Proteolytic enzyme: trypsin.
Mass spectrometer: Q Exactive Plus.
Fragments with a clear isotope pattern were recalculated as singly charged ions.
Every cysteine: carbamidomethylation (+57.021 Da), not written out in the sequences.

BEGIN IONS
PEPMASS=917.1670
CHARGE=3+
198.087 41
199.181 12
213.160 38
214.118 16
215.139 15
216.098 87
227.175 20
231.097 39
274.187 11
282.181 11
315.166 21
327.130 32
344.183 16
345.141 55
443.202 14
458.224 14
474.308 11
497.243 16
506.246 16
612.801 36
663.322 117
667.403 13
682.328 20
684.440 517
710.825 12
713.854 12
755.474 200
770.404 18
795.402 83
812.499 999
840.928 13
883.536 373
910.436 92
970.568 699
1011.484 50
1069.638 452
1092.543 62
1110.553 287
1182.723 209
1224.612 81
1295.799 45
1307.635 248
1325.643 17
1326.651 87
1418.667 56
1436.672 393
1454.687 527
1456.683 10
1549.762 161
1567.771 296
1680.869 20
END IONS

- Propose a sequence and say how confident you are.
    NGDRPAALDTVNTEIIVSAGAPLTVVR	secure, 99%

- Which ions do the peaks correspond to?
  198.087 → NT-H2O internal
199.181 → II-CO internal
213.160 → IV internal
214.118 → VN internal
215.139 → LT internal
216.098 → NT internal
227.175 → II internal
231.097 → TE internal
274.187 → y(2)+
282.181 → APL internal
315.166 → TVN internal
327.130 → NTE-H2O internal
344.183 → TEI internal
345.141 → NTE internal
443.202 → b(4)+
458.224 → NTEI internal
474.308 → y(4)+
497.243 → b(10)-H2O++
506.246 → b(10)++
612.801 → b(12)++
663.322 → b(13)++
682.328 → b(7)+
684.440 → y(6)+
755.474 → y(7)+
795.402 → b(8)+
812.499 → y(8)+
840.928 → b(16)++
883.536 → y(9)+
910.436 → b(9)+
970.568 → y(10)+
1011.484 → b(10)+
1069.638 → y(11)+
1092.543 → b(11)-H2O+
1110.553 → b(11)+
1182.723 → y(12)+
1295.799 → y(13)+
1307.635 → b(13)-H2O+
1325.643 → b(13)+
1436.672 → b(14)-H2O+
1454.687 → b(14)+
1549.762 → b(15)-H2O+
1567.771 → b(15)+
1680.869 → b(16)+

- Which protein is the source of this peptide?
  Flagellin (flaB3, A0A060HNS8), residues 191 to 217.

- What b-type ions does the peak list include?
  b4, b7, b8, b9, b10, b11, b12, b13, b14, b15 and b16.